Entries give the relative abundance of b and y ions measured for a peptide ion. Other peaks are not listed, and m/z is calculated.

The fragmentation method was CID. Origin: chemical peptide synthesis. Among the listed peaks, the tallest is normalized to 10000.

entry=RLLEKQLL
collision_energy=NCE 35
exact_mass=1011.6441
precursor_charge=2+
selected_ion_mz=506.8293
441.282 : 10000 (b7^2)
640.414 : 5698 (b5)
512.319 : 4299 (b4)
768.473 : 3201 (b6)
383.277 : 1801 (b3)
384.740 : 1801 (b6^2)
245.186 : 1400 (y2)
320.711 : 600 (b5^2)
270.192 : 400 (b2)
373.245 : 400 (y3)
630.382 : 200 (y5)
881.557 : 100 (b7)

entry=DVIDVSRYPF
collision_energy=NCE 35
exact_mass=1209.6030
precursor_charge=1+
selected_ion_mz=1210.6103
1095.583 : 10000 (y9)
768.404 : 9702 (y6)
785.415 : 3000 (b7)
948.479 : 2000 (b8)
1045.531 : 1000 (b9)
883.431 : 900 (y7)
582.303 : 400 (y4)
996.515 : 400 (y8)
443.214 : 300 (b4)
542.282 : 300 (b5)
669.336 : 300 (y5)
426.202 : 200 (y3)

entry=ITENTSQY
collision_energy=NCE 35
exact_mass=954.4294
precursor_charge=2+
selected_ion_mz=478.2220
774.363 : 10000 (b7)
182.081 : 6924 (y1)
397.172 : 6001 (y3)
559.272 : 4307 (b5)
741.305 : 1846 (y6)
310.140 : 1538 (y2)
458.225 : 1384 (b4)
646.304 : 1230 (b6)
215.139 : 769 (b2)
498.219 : 769 (y4)
612.262 : 769 (y5)
344.182 : 154 (b3)

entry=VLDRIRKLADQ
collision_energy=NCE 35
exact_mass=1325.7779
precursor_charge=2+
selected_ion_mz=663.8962
590.862 : 10000 (b10^2)
500.307 : 800 (y8^2)
533.348 : 200 (b9^2)
574.320 : 200 (y5)
441.288 : 100 (b7^2)
484.288 : 100 (b4)
557.820 : 100 (y9^2)
753.473 : 100 (b6)
1180.716 : 100 (b10)

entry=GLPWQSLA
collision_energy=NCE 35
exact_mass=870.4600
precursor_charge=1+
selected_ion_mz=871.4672
701.362 : 10000 (y6)
782.420 : 8999 (b7)
669.336 : 1500 (b6)
582.303 : 1000 (b5)
418.230 : 300 (y4)
814.446 : 200 (y7)
454.245 : 100 (b4)